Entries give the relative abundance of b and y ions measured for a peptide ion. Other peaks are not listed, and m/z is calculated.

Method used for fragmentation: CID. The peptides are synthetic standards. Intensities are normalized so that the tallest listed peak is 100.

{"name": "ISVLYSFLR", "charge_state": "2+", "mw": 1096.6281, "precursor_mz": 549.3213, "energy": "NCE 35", "mass": [175.119, 201.123, 288.203, 300.192, 343.187, 399.729, 413.276, 435.271, 449.263, 492.779, 522.303, 576.339, 663.371, 685.367, 798.451, 810.440, 897.519, 923.524, 984.551], "height": [2.81, 9.06, 5.29, 18.44, 0.34, 1.06, 26.44, 12.93, 14.49, 4.77, 48.80, 10.85, 3.11, 100.00, 50.54, 1.95, 36.72, 3.56, 9.34], "ion": ["y1", "b2", "y2", "b3", "y5++", "y6++", "b4", "y3", "y7++", "y8++", "y4", "b5", "b6", "y5", "y6", "b7", "y7", "b8", "y8"]}

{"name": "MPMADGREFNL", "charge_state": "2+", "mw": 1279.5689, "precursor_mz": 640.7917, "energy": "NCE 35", "mass": [229.101, 246.145, 360.141, 368.193, 380.167, 393.213, 425.706, 431.178, 461.225, 518.223, 522.256, 526.745, 546.205, 575.244, 575.271, 603.227, 678.357, 735.378, 759.328, 850.405, 888.370, 921.442, 1035.439, 1052.483, 1149.482, 1149.536], "height": [2.92, 1.65, 6.60, 0.34, 0.45, 0.78, 0.28, 2.78, 1.78, 6.40, 1.15, 5.26, 5.47, 100.00, 100.00, 0.75, 0.58, 8.62, 1.59, 10.71, 1.81, 12.40, 6.65, 8.79, 4.86, 4.86], "ion": ["b2", "y2", "b3", "y6++", "b7++", "y3", "y7++", "b4", "y8++", "b9++", "y4", "y9++", "b5", "b10++", "y10++", "b6", "y5", "y6", "b7", "y7", "b8", "y8", "b9", "y9", "b10", "y10"]}

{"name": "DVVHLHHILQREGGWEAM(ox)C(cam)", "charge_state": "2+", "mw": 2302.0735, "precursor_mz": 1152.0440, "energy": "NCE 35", "mass": [326.084, 397.121, 451.230, 526.164, 532.804, 556.218, 564.314, 620.248, 701.373, 712.243, 733.332, 739.405, 767.916, 769.264, 796.426, 801.861, 826.286, 838.432, 870.391, 889.466, 951.516, 953.987, 955.328, 989.506, 995.462, 1044.996, 1063.023, 1064.600, 1094.531, 1111.430, 1192.659, 1239.488, 1348.760, 1352.572, 1465.656, 1477.802, 1534.824, 1591.845, 1602.715, 1739.774, 1777.924, 1852.858, 1906.967, 1978.004, 1989.917], "height": [0.41, 1.21, 12.41, 0.92, 0.31, 0.28, 24.96, 1.00, 22.12, 2.63, 1.02, 2.85, 1.49, 2.37, 5.96, 1.23, 5.83, 26.42, 3.77, 20.86, 28.08, 81.20, 18.35, 44.90, 14.03, 9.05, 55.42, 19.30, 55.08, 100.00, 12.83, 6.45, 10.52, 20.01, 16.14, 14.71, 7.09, 5.05, 29.00, 17.69, 3.56, 4.56, 1.35, 0.58, 0.29], "ion": ["y2", "y3", "b4", "y4", "b9++", "y9++", "b5", "y10++", "b6", "y5", "y12++", "b12++", "b13++", "y6", "b14++", "y13++", "y7", "b7", "y14++", "b15++", "b8", "b16++", "y8", "b17++", "y16++", "y17++", "b18++", "b9", "y18++", "y9", "b10", "y10", "b11", "y11", "y12", "b12", "b13", "b14", "y13", "y14", "b15", "y15", "b16", "b17", "y16"]}

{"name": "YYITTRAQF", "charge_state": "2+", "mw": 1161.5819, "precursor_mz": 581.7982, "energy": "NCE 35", "mass": [166.086, 261.145, 294.145, 327.134, 362.193, 365.182, 399.711, 418.735, 435.229, 440.218, 499.259, 521.283, 541.266, 622.331, 642.313, 723.378, 798.414, 836.462, 869.452, 997.510, 999.526], "height": [1.46, 0.23, 5.10, 76.17, 0.18, 4.82, 0.66, 4.60, 1.75, 20.31, 43.80, 12.08, 9.11, 23.27, 1.74, 84.52, 14.73, 100.00, 16.71, 13.40, 3.05], "ion": ["y1", "y4++", "y2", "b2", "y6++", "y3", "b6++", "y7++", "b7++", "b3", "b8++", "y4", "b4", "y5", "b5", "y6", "b6", "y7", "b7", "b8", "y8"]}

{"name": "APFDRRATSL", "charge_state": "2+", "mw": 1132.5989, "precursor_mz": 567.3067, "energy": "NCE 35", "mass": [169.097, 219.134, 294.150, 316.166, 320.182, 352.214, 372.201, 391.219, 407.720, 409.728, 431.193, 458.243, 483.262, 501.759, 531.788, 547.320, 587.294, 703.421, 743.395, 814.432, 818.448, 915.480, 965.516, 1002.512, 1062.569], "height": [0.84, 4.48, 0.21, 1.92, 0.70, 100.00, 5.18, 0.78, 1.53, 5.94, 29.08, 7.36, 6.26, 20.28, 7.35, 6.98, 2.01, 32.52, 1.60, 0.14, 1.26, 1.63, 0.23, 1.07, 0.01], "ion": ["b2", "y2", "b5++", "b3", "y3", "y6++", "b6++", "y4", "b7++", "y7++", "b4", "b8++", "y8++", "b9++", "y9++", "y5", "b5", "y6", "b6", "b7", "y7", "b8", "y8", "b9", "y9"]}